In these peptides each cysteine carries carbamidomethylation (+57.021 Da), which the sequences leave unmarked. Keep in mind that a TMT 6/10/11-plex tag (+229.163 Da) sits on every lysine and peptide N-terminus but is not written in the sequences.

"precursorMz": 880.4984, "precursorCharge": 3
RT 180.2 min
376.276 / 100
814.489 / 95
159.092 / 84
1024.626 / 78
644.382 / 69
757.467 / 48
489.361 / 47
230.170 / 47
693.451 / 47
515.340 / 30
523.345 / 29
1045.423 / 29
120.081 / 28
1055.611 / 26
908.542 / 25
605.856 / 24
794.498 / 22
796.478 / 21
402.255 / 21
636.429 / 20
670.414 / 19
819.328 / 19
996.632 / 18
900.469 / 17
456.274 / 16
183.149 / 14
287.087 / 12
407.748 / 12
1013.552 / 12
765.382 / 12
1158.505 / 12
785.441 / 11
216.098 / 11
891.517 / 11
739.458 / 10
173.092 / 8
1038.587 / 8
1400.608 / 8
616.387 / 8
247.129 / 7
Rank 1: TAIELGPLWSSSLFNTGFLK, 99%
PTMs: only the fixed ones
Elemental formula: C119[13C]8H197N25[15N]2O33
Theoretical neutral mass: 2638.4776 Da
Mass error: -1.6 ppm
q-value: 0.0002
Protein match: tRNA (guanine(27)-N(2))-dimethyltransferase (TRMT1L, Q7Z2T5)
Order not shown by the fragments: T1-A2, P7-L8, W9-L13
Interpreted peaks:
m/z 120.081: imm F
m/z 159.092: imm W
m/z 216.098: int(NT)
m/z 230.170: whole tag
m/z 376.276: y1
m/z 402.255: b2
m/z 489.361: y2
m/z 515.340: b3
m/z 616.387: a4
m/z 636.429: y3
m/z 644.382: b4
m/z 693.451: y4
m/z 739.458: b5-18
m/z 757.467: b5
m/z 794.498: y5
m/z 796.478: b6-18
m/z 814.489: b6
m/z 891.517: y6-17
m/z 908.542: y6
m/z 996.632: a8
m/z 1024.626: b8
m/z 1038.587: y7-17
m/z 1055.611: y7

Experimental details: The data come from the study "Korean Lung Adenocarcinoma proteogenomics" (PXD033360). Source organism: Homo sapiens. Sample details: material: lung tissue; clinical group: never-smoker lung adenocarcinoma without EGFR or ALK alteration; extract: tryptic peptides, high-pH reversed-phase fraction, global proteome; fraction: 4. Proteolysis: trypsin. Spectra were acquired by HCD fragmentation; the instrument was Q Exactive.